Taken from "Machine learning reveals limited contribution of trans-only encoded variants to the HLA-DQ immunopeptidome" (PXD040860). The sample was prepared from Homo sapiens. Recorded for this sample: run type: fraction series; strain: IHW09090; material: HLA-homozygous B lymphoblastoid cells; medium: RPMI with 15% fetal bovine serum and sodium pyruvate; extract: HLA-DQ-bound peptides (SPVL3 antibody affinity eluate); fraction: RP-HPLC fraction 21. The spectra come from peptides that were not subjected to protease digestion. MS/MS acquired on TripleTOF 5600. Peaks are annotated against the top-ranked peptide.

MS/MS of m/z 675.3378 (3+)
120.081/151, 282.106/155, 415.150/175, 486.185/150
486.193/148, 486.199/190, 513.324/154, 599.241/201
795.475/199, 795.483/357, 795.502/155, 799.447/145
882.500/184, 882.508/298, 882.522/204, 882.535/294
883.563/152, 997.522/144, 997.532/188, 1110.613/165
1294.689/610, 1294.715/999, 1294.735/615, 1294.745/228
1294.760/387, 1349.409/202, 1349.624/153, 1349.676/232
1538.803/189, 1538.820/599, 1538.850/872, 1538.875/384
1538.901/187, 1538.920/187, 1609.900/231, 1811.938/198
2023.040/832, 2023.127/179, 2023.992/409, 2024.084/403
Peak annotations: 120.081: F immonium, 282.106: b3-H2O+, 415.150: b4+, 486.185: b5+, 513.324: y5+, 795.483: y8+, 882.522: y9+, 997.532: y10+, 1110.613: y11+, 1294.715: y13+, 1538.820: y15+, 1609.900: y16+, 1811.938: y18+
Proposed peptide: DPSDAPFPSLDSPGKAIRGP
Confidence in the match: high, 90%
Mods: none
Molecular formula: C89H138N24O30
Monoisotopic mass: 2023.0011 Da
Precursor error: -4.7 ppm
Share of listed intensity explained: 31%
Bond coverage: 9 of 19
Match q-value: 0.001
From protein: TRAF family member-associated NF-kappa-B activator (TANK, Q92844)
Position in protein: 346-365
Protein's organism: Homo sapiens
Order not fixed by the main ion series: D1-P2, S3-D4, P6-F7, P8-S9, P13-K15, A16-P20